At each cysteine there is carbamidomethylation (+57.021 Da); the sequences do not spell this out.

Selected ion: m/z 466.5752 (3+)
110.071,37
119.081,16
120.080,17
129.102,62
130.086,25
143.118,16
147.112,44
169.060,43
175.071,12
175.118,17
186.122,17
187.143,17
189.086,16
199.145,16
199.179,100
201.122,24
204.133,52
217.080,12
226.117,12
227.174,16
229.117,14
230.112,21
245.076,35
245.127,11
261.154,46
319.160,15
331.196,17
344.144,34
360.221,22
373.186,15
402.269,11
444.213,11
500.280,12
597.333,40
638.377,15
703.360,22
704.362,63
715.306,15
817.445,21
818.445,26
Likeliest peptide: TQPFQAQPPQQK
Match probability: 90%
Modifications: none | Monoisotopic mass: 1396.7099 Da | Error: -4.4 ppm | Organism: Homo sapiens | Precursor neutral mass: 1396.704 Da | Order not shown by the fragments: T1-Q2, P3-Q7, P9-Q11
Assigned peaks:
120.080	imm F
129.102	y1-H2O
130.086	y1-NH3
147.112	y1
230.112	b2
500.280	y4
597.333	y5

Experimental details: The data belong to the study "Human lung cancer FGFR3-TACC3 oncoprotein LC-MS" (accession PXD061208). The sample derives from Homo sapiens. Cleaved with trypsin. Setup: Orbitrap Exploris 480, HCD.